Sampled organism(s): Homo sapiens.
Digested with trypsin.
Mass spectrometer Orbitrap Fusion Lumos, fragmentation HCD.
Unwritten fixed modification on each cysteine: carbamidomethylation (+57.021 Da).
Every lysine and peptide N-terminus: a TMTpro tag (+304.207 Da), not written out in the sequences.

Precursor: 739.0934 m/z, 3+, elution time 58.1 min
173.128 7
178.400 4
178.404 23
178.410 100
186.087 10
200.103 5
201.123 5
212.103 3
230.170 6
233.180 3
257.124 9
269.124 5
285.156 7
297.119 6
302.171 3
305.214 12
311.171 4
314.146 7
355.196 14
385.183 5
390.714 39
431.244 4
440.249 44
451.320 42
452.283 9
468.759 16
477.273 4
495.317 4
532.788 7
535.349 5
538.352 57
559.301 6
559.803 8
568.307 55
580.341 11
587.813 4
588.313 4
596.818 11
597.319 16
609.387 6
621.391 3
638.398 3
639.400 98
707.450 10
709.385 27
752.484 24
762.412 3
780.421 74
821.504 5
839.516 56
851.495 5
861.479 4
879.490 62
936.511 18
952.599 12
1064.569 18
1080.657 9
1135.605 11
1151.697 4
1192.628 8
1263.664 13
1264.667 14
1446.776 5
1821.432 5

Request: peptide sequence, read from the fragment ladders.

Precursor: m/z 739.0934; charge: 3+; neutral mass: 2214.258 Da.

y series, read from the C-terminus, beginning at water plus a proton (19.018):
y1 451.320: +432.302 = K(+304.21)
y2 538.352: +87.032 = S
y3 639.400: +101.048 = T
y4 752.484: +113.084 = L/I
y5 839.516: +87.032 = S
y6 952.599: +113.083 = L/I
y(n) 1080.657: +128.058 = a gap that could be Q, or A + G
y(n) 1151.697: +71.040 = A
Gap from the last y ion to MH+: 1063.57 = an unassigned stretch

b series, reading in from the N-terminus, initial value a proton (1.007):
b1 452.283: +451.276 = F with the terminal +304.21
b2 580.341: +128.058 = Q
b3 709.385: +129.044 = E
b4 780.421: +71.036 = A
b5 879.490: +99.069 = V
b6 936.511: +57.021 = G
b7 1064.569: +128.058 = Q
b8 1135.605: +71.036 = A
b9 1192.628: +57.023 = G
b10 1263.664: +71.036 = A

Peptide match FQEAVGQAGAISITSK; calc. mass 2214.251 Da. Caveat: nothing in these steps tells L from I.

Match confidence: 0.99
Peak annotations:
ion	m/z
internal IS-CO	173.13
internal GQ	186.09
internal QA	200.10
internal IS	201.12
internal GQA	257.12
internal VGQ	285.16
internal SIT	302.17
intact tag	305.21
internal GQAG	314.15
y1	451.32
b1	452.28
y2	538.35
b2	580.34
y3-H2O	621.39
y3	639.40
b3	709.39
y4	752.48
b4-H2O	762.41
b4	780.42
y5-H2O	821.50
y5	839.52
a5	851.50
b5-H2O	861.48
b5	879.49
b6	936.51
y6	952.60
b7	1064.57
y8	1080.66
b8	1135.61
y9	1151.70
b9	1192.63
b10	1263.66
b10+i	1264.67